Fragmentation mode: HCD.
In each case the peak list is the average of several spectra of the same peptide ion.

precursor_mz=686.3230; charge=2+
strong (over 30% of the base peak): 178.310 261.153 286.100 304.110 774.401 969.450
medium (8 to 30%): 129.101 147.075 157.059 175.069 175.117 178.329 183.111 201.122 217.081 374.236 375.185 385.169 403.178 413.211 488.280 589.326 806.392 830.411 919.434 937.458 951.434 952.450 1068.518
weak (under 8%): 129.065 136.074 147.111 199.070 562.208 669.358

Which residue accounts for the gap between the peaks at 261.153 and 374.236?
The residue mass of leucine or isoleucine (L/I) is 113.084, which matches the gap of 113.083.

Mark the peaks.
y1 = 147.111 | y3 = 261.153 | y4 = 374.236 | y5 = 488.280 | y6 = 589.326 | y8 = 774.401 | y9 = 969.450 | y10 = 1068.518 | b2 = 175.069 | b3 = 304.110 | b4 = 403.178 | y1-H2O = 129.101 | y9-H2O = 951.434 | b2-H2O = 157.059 | b3-H2O = 286.100 | b4-H2O = 385.169 | a2 = 147.075 | a4 = 375.185 | int. SE-H2O = 199.070 | int. SE = 217.081 | Y immonium = 136.074 | y9-H2O isotope = 952.450

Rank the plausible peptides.
  SSEVY[Dioxidation]GQTNIGGK | 0.99

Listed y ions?
y1, y3, y4, y5, y6, y8, y9 and y10.